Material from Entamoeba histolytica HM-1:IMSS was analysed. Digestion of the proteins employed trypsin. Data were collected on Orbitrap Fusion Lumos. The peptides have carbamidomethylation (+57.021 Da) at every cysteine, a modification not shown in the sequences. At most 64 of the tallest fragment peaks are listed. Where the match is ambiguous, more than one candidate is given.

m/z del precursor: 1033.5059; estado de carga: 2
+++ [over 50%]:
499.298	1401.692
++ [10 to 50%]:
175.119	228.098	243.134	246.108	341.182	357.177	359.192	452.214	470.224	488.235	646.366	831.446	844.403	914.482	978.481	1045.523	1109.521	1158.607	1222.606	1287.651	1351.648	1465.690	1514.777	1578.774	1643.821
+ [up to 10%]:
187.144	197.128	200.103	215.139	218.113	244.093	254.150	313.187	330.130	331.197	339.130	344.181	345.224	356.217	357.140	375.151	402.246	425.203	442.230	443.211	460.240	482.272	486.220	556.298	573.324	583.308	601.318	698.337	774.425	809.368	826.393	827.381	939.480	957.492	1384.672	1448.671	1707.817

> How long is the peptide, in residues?
Length: 19 residues.

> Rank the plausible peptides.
{"SGTLEINELMM[Oxidation]GQFPGGIR": "99%"}

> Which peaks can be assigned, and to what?
ion	m/z
y5	499.298
y13-CH4SO	1401.692
y8	831.446
y13	1465.690
y6	646.366
y10	1109.521
y10-CH4SO	1045.523
b5-H2O	470.224
b5	488.235
b3	246.108
y11	1222.606
y11-CH4SO	1158.607
y9	978.481
y14-CH4SO	1514.777
y9-CH4SO	914.482
y14	1578.774
b4-H2O	341.182
b3-H2O	228.098
y12-CH4SO	1287.651
y12	1351.648
y1	175.119
int(LE)	243.134
b4	359.192
b8	844.403
int(EIN)	357.177
y15-CH4SO	1643.821
b6-H2O	583.308
b6	601.318
y15	1707.817
a5	460.240
int(TL)	215.139
b8-NH3	827.381
y4	402.246
y5-NH3	482.272
b8-H2O	826.393
y7	774.425
b9	957.492
a4	331.197
y3	345.224
y13-NH3	1448.671
int(NE)	244.093
int(TLE)	344.181
b7-NH3	698.337
a6	573.324
b9-H2O	939.480
int(TL-H2O)	197.128
a3	218.113
int(TL-CO)	187.144
int(EINE)	486.220
int(LEI)	356.217

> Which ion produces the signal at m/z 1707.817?
m/z 1707.817 is due to y15, that is, the last 15 residues (EINELMMGQFPGGIR), charge 1+.

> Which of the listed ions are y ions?
y1, y3, y4, y5, y6, y7, y8, y9, y10, y11, y12, y13, y14 and y15.

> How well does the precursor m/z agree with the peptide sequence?
m/z calculated: 1033.5059. Resulting error: 0.0 ppm.